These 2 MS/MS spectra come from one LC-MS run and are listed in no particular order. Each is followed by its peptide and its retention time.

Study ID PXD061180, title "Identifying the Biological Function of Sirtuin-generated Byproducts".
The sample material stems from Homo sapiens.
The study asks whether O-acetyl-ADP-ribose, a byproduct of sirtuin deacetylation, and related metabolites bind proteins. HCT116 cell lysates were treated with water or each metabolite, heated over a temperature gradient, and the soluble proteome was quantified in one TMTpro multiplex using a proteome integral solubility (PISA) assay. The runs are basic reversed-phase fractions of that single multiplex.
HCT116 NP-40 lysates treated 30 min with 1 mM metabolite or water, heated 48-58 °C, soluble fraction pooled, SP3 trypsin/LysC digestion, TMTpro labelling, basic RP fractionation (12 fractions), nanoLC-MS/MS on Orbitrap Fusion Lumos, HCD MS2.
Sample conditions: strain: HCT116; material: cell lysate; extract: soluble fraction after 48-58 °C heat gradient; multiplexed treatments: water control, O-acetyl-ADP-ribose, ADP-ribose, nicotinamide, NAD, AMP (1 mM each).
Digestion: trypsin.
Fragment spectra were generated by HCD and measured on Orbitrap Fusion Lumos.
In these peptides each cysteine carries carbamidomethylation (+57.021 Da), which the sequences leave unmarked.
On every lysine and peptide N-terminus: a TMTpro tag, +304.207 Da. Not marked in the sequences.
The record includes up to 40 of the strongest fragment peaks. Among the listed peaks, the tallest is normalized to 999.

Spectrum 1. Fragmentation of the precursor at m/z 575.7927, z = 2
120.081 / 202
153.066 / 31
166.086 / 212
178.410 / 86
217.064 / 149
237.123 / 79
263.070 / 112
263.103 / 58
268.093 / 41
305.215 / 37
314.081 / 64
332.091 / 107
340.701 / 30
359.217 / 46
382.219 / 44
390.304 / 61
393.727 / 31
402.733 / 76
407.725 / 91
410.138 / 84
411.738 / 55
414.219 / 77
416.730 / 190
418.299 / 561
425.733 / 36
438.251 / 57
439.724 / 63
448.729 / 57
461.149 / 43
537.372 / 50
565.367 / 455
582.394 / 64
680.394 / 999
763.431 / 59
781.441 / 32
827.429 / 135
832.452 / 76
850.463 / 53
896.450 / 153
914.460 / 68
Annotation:
immonium F: 120.081
y1: 166.086
y2: 237.123
int(DM(+15.99)): 263.070
int(FD): 263.103
cleaved tag: 305.215
a1: 390.304
int(FDM(+15.99)): 410.138
b1: 418.299
a2: 537.372
b2: 565.367
b3: 680.394
b4-CH4SO: 763.431
b4: 827.429
b5-CH4SO: 850.463
b5-H2O: 896.450
b5: 914.460
Possible sequences:
* LFDM(+15.99)SAF [high]
Retention time: 73.9 min

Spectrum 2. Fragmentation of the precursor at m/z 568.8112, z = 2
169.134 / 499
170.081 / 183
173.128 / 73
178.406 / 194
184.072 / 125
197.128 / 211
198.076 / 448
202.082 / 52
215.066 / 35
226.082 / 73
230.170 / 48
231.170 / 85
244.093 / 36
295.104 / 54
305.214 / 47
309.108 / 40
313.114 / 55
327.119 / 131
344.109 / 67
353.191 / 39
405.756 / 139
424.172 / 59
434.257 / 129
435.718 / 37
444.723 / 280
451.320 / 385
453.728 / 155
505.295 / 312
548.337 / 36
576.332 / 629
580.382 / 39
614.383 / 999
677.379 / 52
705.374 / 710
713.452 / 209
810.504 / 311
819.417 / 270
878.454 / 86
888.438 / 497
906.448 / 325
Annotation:
y2: 231.170
cleaved tag: 305.214
b1: 434.257
b2: 505.295
a3: 548.337
b3: 576.332
a4: 677.379
b4: 705.374
b5: 819.417
a6: 878.454
b6-H2O: 888.438
b6: 906.448
Possible sequences:
* EAAENSLV [high]
Retention time: 21.7 min